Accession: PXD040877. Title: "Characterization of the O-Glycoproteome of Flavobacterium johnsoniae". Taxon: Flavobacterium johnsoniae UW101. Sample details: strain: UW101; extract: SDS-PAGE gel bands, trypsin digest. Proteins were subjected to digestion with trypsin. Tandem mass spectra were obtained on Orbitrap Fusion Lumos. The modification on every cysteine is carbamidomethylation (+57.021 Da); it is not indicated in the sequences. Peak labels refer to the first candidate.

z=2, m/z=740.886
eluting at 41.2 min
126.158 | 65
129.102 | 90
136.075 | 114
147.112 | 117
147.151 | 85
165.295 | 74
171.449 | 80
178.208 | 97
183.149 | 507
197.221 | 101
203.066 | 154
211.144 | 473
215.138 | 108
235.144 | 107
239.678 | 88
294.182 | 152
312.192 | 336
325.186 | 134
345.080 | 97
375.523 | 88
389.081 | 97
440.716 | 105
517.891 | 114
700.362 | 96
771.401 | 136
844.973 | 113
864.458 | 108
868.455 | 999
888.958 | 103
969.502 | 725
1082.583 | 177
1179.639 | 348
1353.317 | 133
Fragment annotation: y1 at 147.112, y2 at 294.182, y6 at 700.362, y7 at 771.401, y8 at 868.455, y9 at 969.502, y10 at 1082.583, y11 at 1179.639, b2 at 203.066, y1-H2O at 129.102, int. PI-CO at 183.149, int. PI at 211.144, int. IT at 215.138, int. PIT at 312.192, int. PAGV at 325.186, immonium Y at 136.075
Proposed peptide: SDVPITPAGVYSFK 99%
Backbone bonds with an ion: 9 of 13
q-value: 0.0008
Source protein: Outer membrane protein beta-barrel domain-containing protein (Fjoh_1311, A5FKD0)
Neutral mass: 1479.757 Da